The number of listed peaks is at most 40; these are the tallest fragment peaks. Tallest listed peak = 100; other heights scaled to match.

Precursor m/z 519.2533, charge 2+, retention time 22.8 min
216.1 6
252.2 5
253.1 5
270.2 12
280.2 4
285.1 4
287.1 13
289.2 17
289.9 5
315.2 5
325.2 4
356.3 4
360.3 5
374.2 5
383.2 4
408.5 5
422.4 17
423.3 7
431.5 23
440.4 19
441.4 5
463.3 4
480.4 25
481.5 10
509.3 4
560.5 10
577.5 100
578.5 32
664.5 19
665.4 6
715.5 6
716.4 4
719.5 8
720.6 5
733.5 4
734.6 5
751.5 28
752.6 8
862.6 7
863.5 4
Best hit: SAQSSPPLNH, 0.99
Modifications: none | Mass error: -1.7 ppm | Share of listed intensity explained: 79% | Backbone bonds with an ion: 6 of 9 | Observed mass: 1036.492 Da | Stretches of unproven order: S1-A2, L8-H10
Peaks accounted for: y3 383.2, y4 480.4, y5 577.5, y5^2+ 289.2, y6 664.5, y7 751.5, y8^2+ 440.4, b3 287.1, b4 374.2, y2-H2O 252.2, y4-NH3 463.3, y5-NH3 560.5, y7-H2O 733.5, y7-NH3 734.6, y8-NH3 862.6, y8-H2O^2+ 431.5, b4-H2O 356.3, y2 or b3-NH3 270.2, y4 isotope 481.5, y5 isotope 578.5, y6 isotope 665.4, y7 isotope 752.6, y8-NH3 isotope 863.5

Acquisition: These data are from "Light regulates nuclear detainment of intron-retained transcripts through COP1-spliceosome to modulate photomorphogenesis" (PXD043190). Organism of origin: Arabidopsis thaliana. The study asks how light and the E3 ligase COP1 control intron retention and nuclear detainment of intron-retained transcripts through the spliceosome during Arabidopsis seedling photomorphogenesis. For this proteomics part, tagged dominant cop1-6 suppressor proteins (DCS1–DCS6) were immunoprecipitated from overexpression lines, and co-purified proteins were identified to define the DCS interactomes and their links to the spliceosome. The sample: genotype: DCS4 overexpression (Flag tag); treatment: immunoprecipitation bait DCS4 (Flag tag). The proteins underwent trypsin digestion. MS/MS on Orbitrap Fusion, fragmentation by HCD. Fragment masses are of low resolution, good to about 0.5 m/z.